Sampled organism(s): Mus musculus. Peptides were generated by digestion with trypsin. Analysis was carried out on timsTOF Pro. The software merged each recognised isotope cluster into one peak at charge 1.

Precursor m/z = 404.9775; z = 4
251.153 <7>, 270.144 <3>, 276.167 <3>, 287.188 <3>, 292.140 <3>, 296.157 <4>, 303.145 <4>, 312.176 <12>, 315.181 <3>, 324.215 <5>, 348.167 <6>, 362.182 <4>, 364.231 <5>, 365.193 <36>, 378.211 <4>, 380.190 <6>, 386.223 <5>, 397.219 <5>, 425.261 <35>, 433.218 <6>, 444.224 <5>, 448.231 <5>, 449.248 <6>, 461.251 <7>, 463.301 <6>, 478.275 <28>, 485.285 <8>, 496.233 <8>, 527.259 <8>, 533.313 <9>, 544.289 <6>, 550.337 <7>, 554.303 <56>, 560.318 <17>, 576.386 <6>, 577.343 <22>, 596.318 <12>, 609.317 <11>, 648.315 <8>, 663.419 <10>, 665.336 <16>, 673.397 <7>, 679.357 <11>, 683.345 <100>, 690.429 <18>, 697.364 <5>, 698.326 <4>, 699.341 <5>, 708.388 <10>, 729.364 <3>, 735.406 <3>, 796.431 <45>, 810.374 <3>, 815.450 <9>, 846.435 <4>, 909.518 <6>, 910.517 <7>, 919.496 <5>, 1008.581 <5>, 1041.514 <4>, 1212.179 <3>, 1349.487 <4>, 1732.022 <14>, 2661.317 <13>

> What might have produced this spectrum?
1) MNLHLVLIEELHR, near certain, 99%

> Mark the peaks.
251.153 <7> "n/a", 270.144 <3> "n/a", 276.167 <3> "n/a", 287.188 <3> "n/a", 292.140 <3> "n/a", 296.157 <4> "b5-H2O 2+", 303.145 <4> "n/a", 312.176 <12> "y2", 315.181 <3> "n/a", 324.215 <5> "n/a", 348.167 <6> "n/a", 362.182 <4> "ELH-H2O internal", 364.231 <5> "LHL internal", 365.193 <36> "NLH internal", 378.211 <4> "n/a", 380.190 <6> "ELH internal", 386.223 <5> "n/a", 397.219 <5> "n/a", 425.261 <35> "y3", 433.218 <6> "n/a", 444.224 <5> "n/a", 448.231 <5> "n/a", 449.248 <6> "n/a", 461.251 <7> "n/a", 463.301 <6> "LHLV internal", 478.275 <28> "NLHL internal", 485.285 <8> "n/a", 496.233 <8> "b4", 527.259 <8> "n/a", 533.313 <9> "n/a", 544.289 <6> "n/a", 550.337 <7> "n/a", 554.303 <56> "y4", 560.318 <17> "n/a", 576.386 <6> "n/a", 577.343 <22> "n/a", 596.318 <12> "n/a", 609.317 <11> "b5", 648.315 <8> "n/a", 663.419 <10> "n/a", 665.336 <16> "y5-H2O", 673.397 <7> "n/a", 679.357 <11> "n/a", 683.345 <100> "y5", 690.429 <18> "n/a", 697.364 <5> "n/a", 698.326 <4> "n/a", 699.341 <5> "n/a", 708.388 <10> "b6", 729.364 <3> "n/a", 735.406 <3> "n/a", 796.431 <45> "y6", 810.374 <3> "n/a", 815.450 <9> "n/a", 846.435 <4> "n/a", 909.518 <6> "y7", 910.517 <7> "n/a", 919.496 <5> "n/a", 1008.581 <5> "y8", 1041.514 <4> "n/a", 1212.179 <3> "n/a", 1349.487 <4> "n/a", 1732.022 <14> "n/a", 2661.317 <13> "n/a"